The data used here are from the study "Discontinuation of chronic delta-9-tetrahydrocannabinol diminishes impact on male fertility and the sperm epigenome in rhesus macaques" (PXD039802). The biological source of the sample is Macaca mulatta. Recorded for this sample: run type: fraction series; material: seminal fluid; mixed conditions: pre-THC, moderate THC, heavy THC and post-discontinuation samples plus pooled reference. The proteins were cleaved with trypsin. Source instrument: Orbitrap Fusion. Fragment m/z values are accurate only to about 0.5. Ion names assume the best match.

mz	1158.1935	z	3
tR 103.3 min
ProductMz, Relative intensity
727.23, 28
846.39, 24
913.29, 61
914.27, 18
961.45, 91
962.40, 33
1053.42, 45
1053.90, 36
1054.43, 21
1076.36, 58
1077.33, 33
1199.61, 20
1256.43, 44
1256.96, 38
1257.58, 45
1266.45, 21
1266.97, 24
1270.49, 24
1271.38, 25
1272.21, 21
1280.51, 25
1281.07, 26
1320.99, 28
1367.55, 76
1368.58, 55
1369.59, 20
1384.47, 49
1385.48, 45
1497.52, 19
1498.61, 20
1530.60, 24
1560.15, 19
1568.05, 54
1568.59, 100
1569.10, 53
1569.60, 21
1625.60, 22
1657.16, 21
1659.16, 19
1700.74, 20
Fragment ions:
y5: 727.23
y6: 913.29
y7: 1076.36
y9: 1270.49
y10: 1384.47
y11: 1497.52
y12: 1625.60
y16^2+: 1053.42
y20^2+: 1256.43
b5: 846.39
b6: 961.45
b10: 1367.55
b11: 1530.60
b13: 1700.74
b20^2+: 1281.07
b24^2+: 1568.59
y6 iso1: 914.27
b6 iso1: 962.40
y7 iso1: 1077.33
b10 iso1: 1368.58
y10 iso1: 1385.48
y11 iso1: 1498.61
Suggested sequence: [+304.2071]-INENADGSFDYGLFQINGHYWC[+57.0215]NDYR, confident
Modifications: a TMTpro tag on the N-terminus and carbamidomethylation on C22 | Elemental formula: C149[13C]7H215N39[15N]2O48S | Precursor error: +1.4 ppm | Bonds covered: 13 of 25 | Observed mass: 3471.559 Da | Order not fixed by the main ion series: I1-A5, G7-D10, G12-L13, G18-H19, C22-D24, Y25-R26